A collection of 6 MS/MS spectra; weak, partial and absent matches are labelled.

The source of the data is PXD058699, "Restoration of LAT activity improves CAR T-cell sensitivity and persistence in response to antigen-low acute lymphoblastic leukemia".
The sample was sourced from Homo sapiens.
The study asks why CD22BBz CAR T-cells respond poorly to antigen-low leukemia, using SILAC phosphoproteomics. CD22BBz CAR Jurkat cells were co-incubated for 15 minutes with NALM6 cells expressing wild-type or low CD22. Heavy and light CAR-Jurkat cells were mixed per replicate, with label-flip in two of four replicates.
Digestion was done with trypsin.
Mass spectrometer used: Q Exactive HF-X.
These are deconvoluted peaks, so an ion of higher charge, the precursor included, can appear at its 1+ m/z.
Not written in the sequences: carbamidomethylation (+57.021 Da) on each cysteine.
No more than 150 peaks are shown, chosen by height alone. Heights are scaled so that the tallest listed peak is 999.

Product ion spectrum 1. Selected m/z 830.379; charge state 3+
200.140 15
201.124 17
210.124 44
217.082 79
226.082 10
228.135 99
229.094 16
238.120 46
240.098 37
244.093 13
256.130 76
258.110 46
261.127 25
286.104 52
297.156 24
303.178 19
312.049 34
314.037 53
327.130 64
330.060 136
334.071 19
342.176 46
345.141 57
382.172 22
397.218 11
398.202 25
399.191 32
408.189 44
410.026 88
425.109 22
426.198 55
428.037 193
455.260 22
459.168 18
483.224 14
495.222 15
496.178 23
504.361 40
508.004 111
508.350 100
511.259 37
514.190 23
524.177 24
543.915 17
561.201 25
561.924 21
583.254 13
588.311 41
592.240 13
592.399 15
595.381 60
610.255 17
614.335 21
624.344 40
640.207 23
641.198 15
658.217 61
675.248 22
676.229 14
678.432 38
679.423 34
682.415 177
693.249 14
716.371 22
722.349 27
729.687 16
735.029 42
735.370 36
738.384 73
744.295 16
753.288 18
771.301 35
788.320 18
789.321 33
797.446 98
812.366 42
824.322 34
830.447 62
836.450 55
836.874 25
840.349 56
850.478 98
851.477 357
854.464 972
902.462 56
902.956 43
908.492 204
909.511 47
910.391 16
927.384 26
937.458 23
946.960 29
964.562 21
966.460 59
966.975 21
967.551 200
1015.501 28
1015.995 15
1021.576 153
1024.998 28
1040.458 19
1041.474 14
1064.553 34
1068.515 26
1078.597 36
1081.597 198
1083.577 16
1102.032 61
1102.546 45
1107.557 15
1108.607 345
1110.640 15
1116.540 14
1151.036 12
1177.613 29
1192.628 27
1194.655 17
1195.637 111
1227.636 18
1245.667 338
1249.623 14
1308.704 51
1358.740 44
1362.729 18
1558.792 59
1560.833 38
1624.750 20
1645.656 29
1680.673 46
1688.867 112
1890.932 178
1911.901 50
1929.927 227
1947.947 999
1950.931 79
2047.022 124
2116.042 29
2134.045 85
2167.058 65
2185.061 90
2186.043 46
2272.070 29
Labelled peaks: 397.218 [y3 +TDR[Label:13C(6)]], 511.259 [y4 +N], 256.130 [y4^2], 624.344 [y5 +L], 738.384 [y6 +N], 851.477 [y7 +L], 908.492 [y8 +G], 1021.576 [y9 +L], 1108.607 [y10 +S], 1245.667 [y11 +H], 1358.740 [y12 +L], 1688.867 [y15 +ENS], 1890.932 [y17 +SD], 1947.947 [y18 +G], 2047.022 [y19 +V], 2134.045 [y20 +S], 1151.036 [y21^2 +S[Phospho]], 614.335 [y11-H2O^2], 937.458 [y17-NH3^2], 1929.927 [y18-H2O], 1015.501 [y19-NH3^2], 2116.042 [y20-H2O], 1102.032 [y21-H3PO4^2], 258.110 [b3-H3PO4], 345.141 [b4-H3PO4], 425.109 [b4-H2O], 524.177 [b5-H2O], 200.140 [internal LN-CO], 201.124 [internal SL], 217.082 [internal TD], 226.082 [internal EN-H2O], 228.135 [internal LN], 244.093 [internal EN], 342.176 [internal NLN], 455.260 [internal LNLN], 1015.995 [y19-NH3^2 iso1]
Best hit: TSS[Phospho]SVGSDENSLHSLGLNLNTDR[Label:13C(6)] (prob. 50%) or TS[Phospho]SSVGSDENSLHSLGLNLNTDR[Label:13C(6)] (prob. 20%) or T[Phospho]SSSVGSDENSLHSLGLNLNTDR[Label:13C(6)] (prob. 15%) or TSSS[Phospho]VGSDENSLHSLGLNLNTDR[Label:13C(6)] (prob. 10%)
The doubt is over which residue is modified.
Observed mass: 2488.115 Da

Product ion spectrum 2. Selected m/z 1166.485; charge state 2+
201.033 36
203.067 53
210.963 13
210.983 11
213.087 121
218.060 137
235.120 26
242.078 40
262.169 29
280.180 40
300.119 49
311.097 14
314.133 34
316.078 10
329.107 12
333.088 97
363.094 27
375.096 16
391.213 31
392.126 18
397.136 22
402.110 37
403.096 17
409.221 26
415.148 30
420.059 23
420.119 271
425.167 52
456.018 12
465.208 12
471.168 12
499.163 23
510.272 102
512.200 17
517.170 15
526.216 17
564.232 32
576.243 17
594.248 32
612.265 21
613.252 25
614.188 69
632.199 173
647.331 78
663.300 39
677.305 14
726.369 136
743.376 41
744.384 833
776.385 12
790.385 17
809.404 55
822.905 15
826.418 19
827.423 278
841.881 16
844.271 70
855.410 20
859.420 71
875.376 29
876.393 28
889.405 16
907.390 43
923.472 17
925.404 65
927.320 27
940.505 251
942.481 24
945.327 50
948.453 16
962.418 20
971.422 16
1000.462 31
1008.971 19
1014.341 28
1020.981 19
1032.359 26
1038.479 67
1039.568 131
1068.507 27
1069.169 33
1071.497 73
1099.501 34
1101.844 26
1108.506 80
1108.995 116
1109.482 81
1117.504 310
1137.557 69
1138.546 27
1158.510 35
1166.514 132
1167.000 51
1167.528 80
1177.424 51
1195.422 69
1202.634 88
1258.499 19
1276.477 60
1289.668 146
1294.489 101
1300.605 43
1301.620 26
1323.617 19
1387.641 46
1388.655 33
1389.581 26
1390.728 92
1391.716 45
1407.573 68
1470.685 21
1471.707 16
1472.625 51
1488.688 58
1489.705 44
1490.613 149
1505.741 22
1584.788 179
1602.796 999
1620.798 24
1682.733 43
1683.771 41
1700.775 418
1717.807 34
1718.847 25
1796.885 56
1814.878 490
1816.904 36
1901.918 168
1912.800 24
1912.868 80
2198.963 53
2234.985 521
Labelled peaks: 280.180 [y2 +EK[Label:2H(4)]], 409.221 [y3 +E], 510.272 [y4 +T], 647.331 [y5 +H], 744.384 [y6 +P], 925.404 [y7 +T[Phospho]], 1038.479 [y8 +L], 1137.557 [y9 +V], 1300.605 [y10 +Y], 1387.641 [y11 +S], 1488.688 [y12 +T], 1700.775 [y14 +PD], 1912.868 [y16 +PD], 218.060 [b2 +GC], 333.088 [b3 +D], 420.119 [b4 +S], 517.170 [b5 +P], 632.199 [b6 +D], 844.271 [b8 +PD], 945.327 [b9 +T], 1032.359 [b10 +S], 1195.422 [b11 +Y], 1294.489 [b12 +V], 1407.573 [b13 +L], 262.169 [y2-H2O], 391.213 [y3-H2O], 726.369 [y6-H2O], 827.423 [y7-H3PO4], 907.390 [y7-H2O], 940.505 [y8-H3PO4], 1039.568 [y9-H3PO4], 1202.634 [y10-H3PO4], 1289.668 [y11-H3PO4], 1390.728 [y12-H3PO4], 1470.685 [y12-H2O], 1505.741 [y13-H3PO4], 1602.796 [y14-H3PO4], 841.881 [y14-H2O^2], 1717.807 [y15-H3PO4], 859.420 [y15-H3PO4^2], 1814.878 [y16-H3PO4], 1901.918 [y17-H3PO4], 1008.971 [y18-H3PO4^2], 402.110 [b4-H2O], 499.163 [b5-H2O], 614.188 [b6-H2O], 927.320 [b9-H2O], 1014.341 [b10-H2O], 1177.424 [b11-H2O], 1276.477 [b12-H2O], 1389.581 [b13-H2O], 1490.613 [b14-H3PO4], 392.126 [a4], 1117.504 [prec-H3PO4^2], 203.067 [internal DS], 213.087 [internal PD], 235.120 [internal PH], 300.119 [internal DSP], 314.133 [internal PDT], 415.148 [internal DSPD], 425.167 [internal PDPD], 465.208 [internal PHTE], 526.216 [internal PDPDT], 564.232 [internal PDTSY], 663.300 [internal PDTSYV], 1388.655 [y11 iso1], 1489.705 [y12 iso1]
Best hit: GCDSPDPDTSYVLT[Phospho]PHTEEK[Label:2H(4)] (prob. 99%)
Elemental formula: C94H139[2H]4N24O41PS
Theoretical neutral mass: 2330.9552 Da
Observed mass: 2330.955 Da
Order not shown by the fragments: G1-C2, P7-D8, E19-K20

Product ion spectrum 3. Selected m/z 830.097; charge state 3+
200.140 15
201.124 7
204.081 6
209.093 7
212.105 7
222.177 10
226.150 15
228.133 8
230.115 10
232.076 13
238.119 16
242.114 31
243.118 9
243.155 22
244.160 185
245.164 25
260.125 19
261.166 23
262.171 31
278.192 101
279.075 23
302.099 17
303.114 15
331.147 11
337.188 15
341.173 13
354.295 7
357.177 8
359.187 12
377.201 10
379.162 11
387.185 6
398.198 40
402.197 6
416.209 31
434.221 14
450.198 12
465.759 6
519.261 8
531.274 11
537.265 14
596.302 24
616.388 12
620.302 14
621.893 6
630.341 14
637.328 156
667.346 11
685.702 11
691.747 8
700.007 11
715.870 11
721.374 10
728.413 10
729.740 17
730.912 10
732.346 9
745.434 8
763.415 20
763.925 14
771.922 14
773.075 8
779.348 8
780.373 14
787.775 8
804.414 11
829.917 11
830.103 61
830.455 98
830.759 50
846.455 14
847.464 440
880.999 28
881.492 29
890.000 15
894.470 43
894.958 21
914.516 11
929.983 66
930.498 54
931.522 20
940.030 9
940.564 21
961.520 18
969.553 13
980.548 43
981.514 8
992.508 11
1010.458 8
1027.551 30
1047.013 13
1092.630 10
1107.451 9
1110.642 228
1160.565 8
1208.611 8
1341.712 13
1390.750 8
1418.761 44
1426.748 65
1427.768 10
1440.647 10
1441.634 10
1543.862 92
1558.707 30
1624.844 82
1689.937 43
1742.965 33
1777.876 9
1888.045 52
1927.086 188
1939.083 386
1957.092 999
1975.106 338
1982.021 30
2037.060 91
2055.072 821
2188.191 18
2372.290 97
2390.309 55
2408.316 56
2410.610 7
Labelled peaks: 278.192 [y2 +PR[Label:13C(6)]], 637.328 [y5 +PMM], 847.464 [y7 +PI], 894.470 [y15^2], 929.983 [y16^2 +A], 2055.072 [y18 +PV], 729.740 [y19^3 +K[Label:2H(4)]], 302.099 [b3 +GDE], 434.221 [b4 +K[Label:2H(4)]], 531.274 [b5 +P], 630.341 [b6 +V], 730.912 [b14^2], 261.166 [y2-NH3], 620.302 [y5-NH3], 930.498 [y8-H3PO4], 1010.458 [y8-H2O], 465.759 [y8-H3PO4^2], 1341.712 [y12-H3PO4], 1689.937 [y15-H3PO4], 880.999 [y16-H3PO4^2], 1957.092 [y18-H3PO4], 2037.060 [y18-H2O], 416.209 [b4-H2O], 1543.862 [b15-H3PO4], 830.103 [prec^3], 200.140 [internal VQ-CO], 228.133 [internal VQ], 244.160 [internal EK[Label:2H(4)]-H2O], 262.171 [internal EK[Label:2H(4)]], 279.075 [internal T[Phospho]P], 359.187 [internal DEK[Label:2H(4)]-H2O], 377.201 [internal DEK[Label:2H(4)]], 616.388 [internal PVASVR[Label:13C(6)]], 245.164 [internal EK[Label:2H(4)]-H2O iso1]
Best hit: GDEK[Label:2H(4)]PVASVR[Label:13C(6)]PVQST[Phospho]PIPMMPR[Label:13C(6)] (prob. 80%) or GDEK[Label:2H(4)]PVASVR[Label:13C(6)]PVQS[Phospho]TPIPMMPR[Label:13C(6)] (prob. 10%)
The doubt is over which residue is modified.
Observed mass: 2487.269 Da

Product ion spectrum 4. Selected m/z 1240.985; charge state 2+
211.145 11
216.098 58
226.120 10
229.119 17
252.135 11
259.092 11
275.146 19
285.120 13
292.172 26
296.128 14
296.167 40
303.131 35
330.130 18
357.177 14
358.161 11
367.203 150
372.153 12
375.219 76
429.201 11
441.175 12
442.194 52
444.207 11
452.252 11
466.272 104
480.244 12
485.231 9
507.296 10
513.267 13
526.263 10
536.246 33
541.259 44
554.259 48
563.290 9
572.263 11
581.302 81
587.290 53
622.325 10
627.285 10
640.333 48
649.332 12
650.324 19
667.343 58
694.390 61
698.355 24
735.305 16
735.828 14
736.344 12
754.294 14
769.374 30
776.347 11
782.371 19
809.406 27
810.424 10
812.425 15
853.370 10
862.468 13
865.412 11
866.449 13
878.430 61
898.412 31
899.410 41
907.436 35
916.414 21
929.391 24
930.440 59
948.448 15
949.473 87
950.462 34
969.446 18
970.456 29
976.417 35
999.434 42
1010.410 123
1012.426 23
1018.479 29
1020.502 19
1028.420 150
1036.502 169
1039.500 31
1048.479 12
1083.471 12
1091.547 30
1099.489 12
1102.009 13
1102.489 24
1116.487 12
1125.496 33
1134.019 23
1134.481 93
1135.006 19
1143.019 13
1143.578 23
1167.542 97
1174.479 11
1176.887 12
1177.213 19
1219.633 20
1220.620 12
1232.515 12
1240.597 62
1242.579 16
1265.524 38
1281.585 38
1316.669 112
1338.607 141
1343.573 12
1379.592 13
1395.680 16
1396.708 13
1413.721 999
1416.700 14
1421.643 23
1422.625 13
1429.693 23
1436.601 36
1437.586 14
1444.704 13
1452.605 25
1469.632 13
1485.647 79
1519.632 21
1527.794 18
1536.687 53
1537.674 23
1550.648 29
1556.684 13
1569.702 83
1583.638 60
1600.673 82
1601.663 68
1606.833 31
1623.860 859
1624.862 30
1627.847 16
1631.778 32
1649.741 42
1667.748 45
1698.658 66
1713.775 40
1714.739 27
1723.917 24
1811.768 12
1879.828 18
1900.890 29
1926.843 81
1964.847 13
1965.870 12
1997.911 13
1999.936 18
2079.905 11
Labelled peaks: 296.167 [y2 +DR[Label:13C(6)]], 367.203 [y3 +A], 466.272 [y4 +V], 581.302 [y5 +D], 694.390 [y6 +L], 809.406 [y7 +D], 976.417 [y8 +S[Phospho]], 1134.481 [y10 +SA], 1265.524 [y11 +M], 1379.592 [y12 +N], 1436.601 [y13 +G], 1583.638 [y14 +M[Oxidation]], 1698.658 [y15 +D], 1811.768 [y16 +L], 216.098 [b2 +SQ], 303.131 [b3 +S], 563.290 [y5-H2O], 878.430 [y8-H3PO4], 949.473 [y9-H3PO4], 1036.502 [y10-H3PO4], 1116.487 [y10-H2O], 1167.542 [y11-H3PO4], 1281.585 [y12-H3PO4], 1338.607 [y13-H3PO4], 1485.647 [y14-H3PO4], 1519.632 [y14-CH4SO], 1600.673 [y15-H3PO4], 1713.775 [y16-H3PO4], 285.120 [b3-H2O], 372.153 [b4-H3PO4], 572.263 [b6-H3PO4], 1601.663 [y15-H3PO4 iso1]
Best hit: SQSS[Phospho]SLLDM[Oxidation]GNMSAS[Phospho]DLDVADR[Label:13C(6)] (prob. 60%) or SQSSS[Phospho]LLDM[Oxidation]GNMSAS[Phospho]DLDVADR[Label:13C(6)] (prob. 35%)
The doubt is over which residue is modified.
Observed mass: 2479.955 Da

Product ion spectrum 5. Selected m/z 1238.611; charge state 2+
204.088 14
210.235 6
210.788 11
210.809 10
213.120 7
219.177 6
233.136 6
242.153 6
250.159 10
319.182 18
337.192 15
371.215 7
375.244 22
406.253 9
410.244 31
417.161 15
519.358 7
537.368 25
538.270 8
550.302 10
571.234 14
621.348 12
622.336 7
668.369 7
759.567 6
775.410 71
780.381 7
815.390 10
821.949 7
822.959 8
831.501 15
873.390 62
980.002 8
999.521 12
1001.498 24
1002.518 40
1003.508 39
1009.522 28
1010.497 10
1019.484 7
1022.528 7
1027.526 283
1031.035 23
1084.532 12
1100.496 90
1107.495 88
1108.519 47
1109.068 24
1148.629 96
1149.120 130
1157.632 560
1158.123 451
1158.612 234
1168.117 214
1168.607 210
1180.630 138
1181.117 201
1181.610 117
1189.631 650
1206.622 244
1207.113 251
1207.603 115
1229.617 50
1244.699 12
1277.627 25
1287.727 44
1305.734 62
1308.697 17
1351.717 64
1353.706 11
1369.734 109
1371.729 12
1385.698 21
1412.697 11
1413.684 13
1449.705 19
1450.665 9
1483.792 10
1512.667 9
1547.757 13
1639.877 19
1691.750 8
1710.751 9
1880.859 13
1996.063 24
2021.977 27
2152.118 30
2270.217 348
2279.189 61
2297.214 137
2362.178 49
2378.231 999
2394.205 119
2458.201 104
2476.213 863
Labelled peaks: 375.244 [y3 +PPR[Label:13C(6)]], 537.368 [y4 +R[Label:13C(6)]], 1449.705 [y12], 250.159 [b2 +SR[Label:13C(6)]], 337.192 [b3 +S], 1027.526 [b10], 1084.532 [b11 +G], 519.358 [y4-H2O], 1351.717 [y12-H3PO4], 1385.698 [y12-CH4SO], 233.136 [b2-NH3], 319.182 [b3-H2O], 1009.522 [b10-H2O], 1010.497 [b10-NH3], 1189.631 [prec-H3PO4^2], 1229.617 [prec-H2O^2], 2476.213 [prec]
Best hit: SR[Label:13C(6)]SPGPPQVDGT[Phospho]PTM[Oxidation]SLER[Label:13C(6)]PPR[Label:13C(6)] (prob. 45%) or SR[Label:13C(6)]SPGPPQVDGTPTM[Oxidation]S[Phospho]LER[Label:13C(6)]PPR[Label:13C(6)] (prob. 25%) or SR[Label:13C(6)]SPGPPQVDGTPT[Phospho]M[Oxidation]SLER[Label:13C(6)]PPR[Label:13C(6)] (prob. 10%) or SR[Label:13C(6)]S[Phospho]PGPPQVDGTPTM[Oxidation]SLER[Label:13C(6)]PPR[Label:13C(6)] (prob. 10%)
The doubt is over which residue is modified.
Observed mass: 2475.207 Da

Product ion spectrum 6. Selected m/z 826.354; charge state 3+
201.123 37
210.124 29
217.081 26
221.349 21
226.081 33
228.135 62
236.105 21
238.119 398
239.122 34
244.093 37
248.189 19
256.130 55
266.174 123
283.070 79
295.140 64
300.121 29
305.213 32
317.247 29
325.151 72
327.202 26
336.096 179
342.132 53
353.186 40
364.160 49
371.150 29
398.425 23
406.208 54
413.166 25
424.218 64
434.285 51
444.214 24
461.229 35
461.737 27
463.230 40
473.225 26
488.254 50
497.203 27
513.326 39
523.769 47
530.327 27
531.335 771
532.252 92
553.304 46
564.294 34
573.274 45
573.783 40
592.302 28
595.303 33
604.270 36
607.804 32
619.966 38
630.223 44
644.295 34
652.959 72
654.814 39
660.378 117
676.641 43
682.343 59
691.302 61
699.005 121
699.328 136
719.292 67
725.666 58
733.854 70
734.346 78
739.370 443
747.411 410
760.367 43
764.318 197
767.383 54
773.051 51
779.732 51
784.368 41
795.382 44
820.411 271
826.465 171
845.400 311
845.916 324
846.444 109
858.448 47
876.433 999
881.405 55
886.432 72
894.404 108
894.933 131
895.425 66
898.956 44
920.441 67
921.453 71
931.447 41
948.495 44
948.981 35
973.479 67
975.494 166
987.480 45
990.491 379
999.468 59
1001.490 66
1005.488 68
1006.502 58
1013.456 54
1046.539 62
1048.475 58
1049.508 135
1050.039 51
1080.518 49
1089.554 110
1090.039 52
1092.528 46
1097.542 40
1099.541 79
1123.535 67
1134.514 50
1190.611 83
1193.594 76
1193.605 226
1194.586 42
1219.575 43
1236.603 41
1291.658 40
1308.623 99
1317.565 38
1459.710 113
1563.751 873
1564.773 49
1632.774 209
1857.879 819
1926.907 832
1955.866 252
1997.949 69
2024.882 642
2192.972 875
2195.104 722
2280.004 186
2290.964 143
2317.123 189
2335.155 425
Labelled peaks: 353.186 [y3 +GDR[Label:13C(6)]], 553.304 [y5 +SL], 682.343 [y6 +E], 739.370 [y7 +G], 876.433 [y8 +H], 975.494 [y9 +V], 488.254 [y9^2], 1046.539 [y10 +A], 523.769 [y10^2], 1193.605 [y11 +F], 1308.623 [y12 +D], 654.814 [y12^2], 733.854 [y14^2 +SA], 1563.751 [y15 +P], 894.404 [y17^2 +GS[Phospho]], 1955.866 [y19 +PA], 2290.964 [y22 +PAS[Phospho]], 764.318 [y22^3], 1632.774 [y16-H3PO4], 845.400 [y17-H3PO4^2], 1857.879 [y19-H3PO4], 2024.882 [y20-H3PO4], 1048.475 [y21-H3PO4^2], 2192.972 [y22-H3PO4], 2280.004 [y23-H3PO4], 424.218 [b5-H3PO4], 592.302 [b7-H3PO4], 201.123 [internal SL], 217.081 [internal ES], 238.119 [internal SPA-H2O], 256.130 [internal SPA], 336.096 [internal PAS[Phospho]], 239.122 [internal SPA-H2O iso1]
Best hit: VSPAS[Phospho]PAGS[Phospho]PSADFAVHGESLGDR[Label:13C(6)] (prob. 85%) or VS[Phospho]PASPAGS[Phospho]PSADFAVHGESLGDR[Label:13C(6)] (prob. 15%)
The doubt is over which residue is modified.
Elemental formula: C92[13C]6H153N29O42P2
Theoretical neutral mass: 2476.0404 Da
Observed mass: 2476.040 Da
Order not shown by the fragments: V1-S2, P3-S5, P6-A7, G8-S9, S11-A12, S20-L21, G22-R24